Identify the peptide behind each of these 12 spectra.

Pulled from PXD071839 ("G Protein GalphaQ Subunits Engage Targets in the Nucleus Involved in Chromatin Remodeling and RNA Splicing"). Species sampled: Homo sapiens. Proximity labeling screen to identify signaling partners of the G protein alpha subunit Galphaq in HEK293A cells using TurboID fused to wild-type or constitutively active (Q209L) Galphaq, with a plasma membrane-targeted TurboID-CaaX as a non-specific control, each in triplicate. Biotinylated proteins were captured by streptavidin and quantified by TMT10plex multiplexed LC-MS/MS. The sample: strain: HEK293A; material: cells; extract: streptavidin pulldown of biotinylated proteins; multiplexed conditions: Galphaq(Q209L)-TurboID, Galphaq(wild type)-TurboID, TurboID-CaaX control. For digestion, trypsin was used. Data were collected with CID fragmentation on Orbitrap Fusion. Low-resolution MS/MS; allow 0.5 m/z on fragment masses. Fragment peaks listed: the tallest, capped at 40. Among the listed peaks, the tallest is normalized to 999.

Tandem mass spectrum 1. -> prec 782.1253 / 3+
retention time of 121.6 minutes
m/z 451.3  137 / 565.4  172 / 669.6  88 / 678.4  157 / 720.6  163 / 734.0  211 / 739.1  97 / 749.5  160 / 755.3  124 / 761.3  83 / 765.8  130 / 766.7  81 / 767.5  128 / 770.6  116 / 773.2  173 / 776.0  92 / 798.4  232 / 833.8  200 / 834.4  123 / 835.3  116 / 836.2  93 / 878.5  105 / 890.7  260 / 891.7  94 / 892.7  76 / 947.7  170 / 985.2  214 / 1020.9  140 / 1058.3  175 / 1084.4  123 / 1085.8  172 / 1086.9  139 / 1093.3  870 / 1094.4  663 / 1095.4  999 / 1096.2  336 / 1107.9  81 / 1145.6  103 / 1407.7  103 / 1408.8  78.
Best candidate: [TMTpro]-AWLTEK[TMTpro]EEALNK[TMTpro] (confidence 99%)
Peaks accounted for: 451.3 y1, 565.4 y2, 669.6 b6++, 678.4 y3, 720.6 y7++, 734.0 b7++, 749.5 y4, 798.4 b8++, 833.8 b9++, 878.5 y5, 890.7 b10++, 947.7 b11++, 985.2 y11++

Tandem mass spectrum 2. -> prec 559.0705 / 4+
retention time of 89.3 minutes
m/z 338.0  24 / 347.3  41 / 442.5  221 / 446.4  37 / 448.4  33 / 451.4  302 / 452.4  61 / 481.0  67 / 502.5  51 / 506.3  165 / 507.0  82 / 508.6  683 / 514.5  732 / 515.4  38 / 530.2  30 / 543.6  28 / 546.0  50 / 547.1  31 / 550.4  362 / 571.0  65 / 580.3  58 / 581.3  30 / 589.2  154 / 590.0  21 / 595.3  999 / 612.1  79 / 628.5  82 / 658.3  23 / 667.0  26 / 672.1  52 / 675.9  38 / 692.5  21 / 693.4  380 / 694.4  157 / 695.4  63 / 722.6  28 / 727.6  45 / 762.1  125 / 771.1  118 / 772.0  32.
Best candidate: [TMTpro]-SMGLPTSDEQK[TMTpro]K[TMTpro] (confidence 99%)
Peaks accounted for: 442.5 y2++ or y6-H2O+++, 451.4 y1, 452.4 y1 13C, 506.3 y3++ or b2-NH3, 514.5 y8+++, 580.3 b3, 628.5 y5++, 672.1 y6++, 693.4 b4, 694.4 b4 13C, 722.6 y7++, 762.1 y8-H2O++, 771.1 y8++

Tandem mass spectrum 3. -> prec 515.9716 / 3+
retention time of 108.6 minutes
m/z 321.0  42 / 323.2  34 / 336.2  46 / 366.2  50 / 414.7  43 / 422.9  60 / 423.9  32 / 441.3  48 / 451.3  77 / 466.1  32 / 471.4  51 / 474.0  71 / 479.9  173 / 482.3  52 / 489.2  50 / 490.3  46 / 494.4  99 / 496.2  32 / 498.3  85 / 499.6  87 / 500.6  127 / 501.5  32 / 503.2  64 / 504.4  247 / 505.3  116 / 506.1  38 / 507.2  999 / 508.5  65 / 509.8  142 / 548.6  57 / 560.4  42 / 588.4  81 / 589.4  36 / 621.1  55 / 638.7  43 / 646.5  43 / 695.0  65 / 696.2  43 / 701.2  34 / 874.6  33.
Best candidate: [TMTpro]-AINQNLNSVLR (confidence 90%)
Peaks accounted for: 479.9 b6++, 489.2 b2, 509.8 precursor-H2O+++, 588.4 y5, 589.4 y5 13C, 701.2 y6

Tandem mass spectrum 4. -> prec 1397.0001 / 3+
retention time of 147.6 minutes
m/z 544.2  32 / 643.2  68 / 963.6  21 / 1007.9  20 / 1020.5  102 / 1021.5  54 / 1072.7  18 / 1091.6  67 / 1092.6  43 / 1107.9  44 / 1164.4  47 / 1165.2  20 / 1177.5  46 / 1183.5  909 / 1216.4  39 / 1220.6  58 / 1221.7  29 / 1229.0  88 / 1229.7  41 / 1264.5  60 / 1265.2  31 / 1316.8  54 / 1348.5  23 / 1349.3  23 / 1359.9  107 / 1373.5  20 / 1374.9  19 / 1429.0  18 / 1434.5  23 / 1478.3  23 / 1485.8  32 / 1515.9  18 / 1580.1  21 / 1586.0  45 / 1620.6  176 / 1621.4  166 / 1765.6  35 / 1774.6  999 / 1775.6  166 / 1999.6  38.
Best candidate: [Acetyl]-AEGEDVPPLPTSSGDGWEK[TMTpro]DLEEALEAGGC[Carbamidomethyl]DLETLR (confidence 90%)
Peaks accounted for: 544.2 b5, 643.2 b6, 963.6 y8, 1020.5 y9, 1021.5 y9 13C, 1091.6 y10, 1092.6 y10 13C, 1220.6 y11, 1221.7 y11 13C, 1348.5 y21++, 1434.5 y23++, 1620.6 y27++

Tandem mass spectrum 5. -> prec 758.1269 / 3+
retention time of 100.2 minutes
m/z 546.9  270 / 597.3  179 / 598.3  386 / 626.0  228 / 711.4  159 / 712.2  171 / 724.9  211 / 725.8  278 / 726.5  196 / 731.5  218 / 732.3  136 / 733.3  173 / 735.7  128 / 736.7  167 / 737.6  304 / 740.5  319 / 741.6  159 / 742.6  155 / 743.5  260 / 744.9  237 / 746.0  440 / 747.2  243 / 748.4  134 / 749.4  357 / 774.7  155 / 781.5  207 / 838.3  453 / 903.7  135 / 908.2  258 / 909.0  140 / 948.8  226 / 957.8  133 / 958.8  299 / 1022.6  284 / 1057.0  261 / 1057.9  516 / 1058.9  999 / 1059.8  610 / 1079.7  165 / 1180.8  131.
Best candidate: [TMTpro]-K[TMTpro]GQGLTGPTLLPGTPAR (confidence 90%)
Peaks accounted for: 546.9 b5++, 597.3 b6++, 598.3 y6, 626.0 b7++, 711.4 y7, 724.9 b9++, 737.6 b1, 781.5 b10++, 838.3 b11++, 1022.6 y10, 1079.7 y11, 1180.8 y12

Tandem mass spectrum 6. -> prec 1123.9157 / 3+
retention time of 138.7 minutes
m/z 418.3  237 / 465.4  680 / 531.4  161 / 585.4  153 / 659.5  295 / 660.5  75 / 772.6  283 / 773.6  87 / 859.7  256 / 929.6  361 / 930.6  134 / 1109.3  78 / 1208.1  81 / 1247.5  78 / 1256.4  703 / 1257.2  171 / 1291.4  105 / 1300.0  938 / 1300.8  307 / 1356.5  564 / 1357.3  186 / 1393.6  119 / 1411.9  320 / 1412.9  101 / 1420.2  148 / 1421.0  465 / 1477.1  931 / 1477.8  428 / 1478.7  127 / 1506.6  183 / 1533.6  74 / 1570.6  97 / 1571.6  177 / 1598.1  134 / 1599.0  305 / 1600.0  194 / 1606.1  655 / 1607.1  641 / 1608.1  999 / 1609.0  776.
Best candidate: [TMTpro]-LLQISPSSGTTVTSVVGFSC[Carbamidomethyl]DGMRPEAIR (confidence 90%)
Peaks accounted for: 418.3 b1, 465.4 y8++, 531.4 b2, 585.4 y5, 659.5 b3, 660.5 b3 13C, 772.6 b4, 773.6 b4 13C, 859.7 b5, 929.6 y8, 930.6 y8 13C, 1256.4 y24++, 1300.0 y25++, 1356.5 y26++, 1393.6 b24++, 1420.2 y27++, 1477.1 y28++, 1506.6 b26++, 1533.6 b27-NH3++

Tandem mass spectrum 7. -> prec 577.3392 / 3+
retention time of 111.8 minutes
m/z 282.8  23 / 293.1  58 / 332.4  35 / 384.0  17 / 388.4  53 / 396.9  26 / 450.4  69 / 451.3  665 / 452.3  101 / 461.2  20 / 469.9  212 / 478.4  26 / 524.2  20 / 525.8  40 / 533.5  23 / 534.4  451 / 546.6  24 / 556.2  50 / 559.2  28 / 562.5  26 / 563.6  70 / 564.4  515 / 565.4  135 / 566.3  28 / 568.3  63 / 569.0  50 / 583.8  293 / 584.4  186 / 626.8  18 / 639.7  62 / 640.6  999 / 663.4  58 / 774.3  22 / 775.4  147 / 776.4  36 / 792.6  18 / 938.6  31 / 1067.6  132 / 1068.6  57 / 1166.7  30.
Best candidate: [TMTpro]-LNNEYEVIK[TMTpro] (confidence 99%)
Peaks accounted for: 282.8 y2++, 332.4 y3++, 396.9 y4++, 451.3 y1, 452.3 y1 13C, 469.9 b5++, 478.4 y5++, 534.4 b6++, 564.4 y2, 565.4 y2 13C, 583.8 b7++, 640.6 b8++, 663.4 y3, 775.4 b4, 776.4 b4 13C, 792.6 y4, 1067.6 b6, 1068.6 b6 13C, 1166.7 b7

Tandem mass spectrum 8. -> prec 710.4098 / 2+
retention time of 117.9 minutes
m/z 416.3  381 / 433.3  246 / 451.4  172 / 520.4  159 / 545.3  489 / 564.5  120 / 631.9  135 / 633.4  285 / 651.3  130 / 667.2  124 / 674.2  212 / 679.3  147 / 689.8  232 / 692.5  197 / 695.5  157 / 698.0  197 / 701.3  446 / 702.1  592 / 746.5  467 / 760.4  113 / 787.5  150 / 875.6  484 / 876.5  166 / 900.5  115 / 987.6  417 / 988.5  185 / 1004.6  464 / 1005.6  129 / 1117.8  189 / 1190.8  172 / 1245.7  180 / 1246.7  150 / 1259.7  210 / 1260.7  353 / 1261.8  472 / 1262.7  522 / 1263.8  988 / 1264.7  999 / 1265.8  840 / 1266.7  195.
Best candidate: [TMTpro]-QSLIEELQR (confidence 99%)
Peaks accounted for: 416.3 y3, 433.3 b1, 520.4 b2, 545.3 y4, 633.4 b3, 674.2 y5, 701.3 precursor-H2O++, 746.5 b4, 787.5 y6, 875.6 b5, 876.5 b5 13C, 900.5 y7, 987.6 y8, 988.5 y8 13C, 1004.6 b6, 1005.6 b6 13C, 1117.8 b7, 1245.7 b8, 1246.7 b8 13C

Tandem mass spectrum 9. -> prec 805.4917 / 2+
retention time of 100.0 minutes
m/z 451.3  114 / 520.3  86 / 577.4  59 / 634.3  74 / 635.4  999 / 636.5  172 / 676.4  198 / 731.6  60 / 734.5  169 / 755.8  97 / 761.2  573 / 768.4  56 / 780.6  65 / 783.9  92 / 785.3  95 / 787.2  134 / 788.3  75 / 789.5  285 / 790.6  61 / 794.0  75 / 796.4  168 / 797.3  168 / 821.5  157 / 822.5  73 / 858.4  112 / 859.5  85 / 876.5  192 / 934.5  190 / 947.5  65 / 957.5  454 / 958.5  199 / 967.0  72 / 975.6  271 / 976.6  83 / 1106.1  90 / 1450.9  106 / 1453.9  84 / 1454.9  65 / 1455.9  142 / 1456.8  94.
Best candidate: [TMTpro]-SGAGVISVPSK[TMTpro] (confidence 99%)
Peaks accounted for: 451.3 y1, 520.3 b3, 577.4 b4, 635.4 y3, 636.5 y3 13C, 676.4 b5, 734.5 y4, 789.5 b6, 790.6 b6 13C, 796.4 precursor-H2O++, 821.5 y5, 822.5 y5 13C, 858.4 b7-H2O, 876.5 b7, 934.5 y6, 947.5 a8, 957.5 b8-H2O, 958.5 b8-H2O 13C, 975.6 b8, 976.6 b8 13C

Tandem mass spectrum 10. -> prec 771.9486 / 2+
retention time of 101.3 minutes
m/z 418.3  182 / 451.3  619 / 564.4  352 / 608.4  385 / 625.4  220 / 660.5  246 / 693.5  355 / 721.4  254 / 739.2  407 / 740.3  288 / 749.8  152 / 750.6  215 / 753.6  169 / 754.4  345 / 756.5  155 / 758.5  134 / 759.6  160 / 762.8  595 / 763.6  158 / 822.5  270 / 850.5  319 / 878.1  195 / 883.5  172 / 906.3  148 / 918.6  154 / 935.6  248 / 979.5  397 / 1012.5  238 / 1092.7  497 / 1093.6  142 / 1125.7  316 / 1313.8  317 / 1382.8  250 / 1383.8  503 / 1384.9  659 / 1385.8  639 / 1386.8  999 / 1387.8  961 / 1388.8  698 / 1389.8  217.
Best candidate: [TMTpro]-SSEIEELK[TMTpro] (confidence 99%)
Peaks accounted for: 451.3 a2 or y1, 564.4 y2, 608.4 b3, 693.5 y3, 721.4 b4, 762.8 precursor-H2O++, 822.5 y4, 850.5 b5, 918.6 y5-NH3, 935.6 y5, 979.5 b6, 1092.7 b7, 1093.6 b7 13C

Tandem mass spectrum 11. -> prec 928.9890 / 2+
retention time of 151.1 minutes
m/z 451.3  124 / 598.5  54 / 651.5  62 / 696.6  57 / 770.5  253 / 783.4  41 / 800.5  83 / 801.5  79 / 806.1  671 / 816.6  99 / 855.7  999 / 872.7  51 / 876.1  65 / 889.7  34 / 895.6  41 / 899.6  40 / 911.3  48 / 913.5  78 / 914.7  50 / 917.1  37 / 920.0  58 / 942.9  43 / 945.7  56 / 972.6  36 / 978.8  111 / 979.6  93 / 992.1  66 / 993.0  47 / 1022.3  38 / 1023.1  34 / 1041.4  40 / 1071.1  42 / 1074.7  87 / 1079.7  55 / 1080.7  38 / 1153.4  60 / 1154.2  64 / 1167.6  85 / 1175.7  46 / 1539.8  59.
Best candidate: [TMTpro]-LLTAIEETC[Carbamidomethyl]GFAVE (confidence 90%)
Peaks accounted for: 783.4 y7, 816.6 b5, 920.0 precursor-H2O++, 945.7 b6, 1041.4 y9, 1074.7 b7, 1175.7 b8, 1539.8 b11

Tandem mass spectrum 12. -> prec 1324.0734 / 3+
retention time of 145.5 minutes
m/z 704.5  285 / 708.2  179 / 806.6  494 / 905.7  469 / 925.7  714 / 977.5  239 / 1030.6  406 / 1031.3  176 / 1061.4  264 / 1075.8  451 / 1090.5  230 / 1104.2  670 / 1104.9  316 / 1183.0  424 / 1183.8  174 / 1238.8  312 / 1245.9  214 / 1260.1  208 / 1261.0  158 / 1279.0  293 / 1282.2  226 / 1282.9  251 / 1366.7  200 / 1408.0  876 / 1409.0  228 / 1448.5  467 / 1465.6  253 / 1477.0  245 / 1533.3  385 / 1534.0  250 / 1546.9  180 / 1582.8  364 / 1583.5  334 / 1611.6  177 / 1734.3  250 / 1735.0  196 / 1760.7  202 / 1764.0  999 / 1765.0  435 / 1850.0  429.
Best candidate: [TMTpro]-K[TMTpro]LDVTIEPSEEPLFPADELYGIVGANLK[TMTpro] (confidence 90%)
Peaks accounted for: 704.5 b7++, 806.6 y5, 905.7 y6, 925.7 b11++, 1030.6 b13++, 1061.4 y17++, 1075.8 y8, 1104.2 b14++, 1238.8 y9, 1245.9 b17++, 1279.0 b6, 1282.2 y21++, 1366.7 b19++, 1408.0 b7, 1409.0 b7 13C, 1448.5 b20++, 1477.0 b21++ or a8, 1533.3 b22++, 1582.8 b23++, 1611.6 b24++, 1760.7 b27++, 1764.0 y14, 1765.0 y14 13C, 1850.0 b11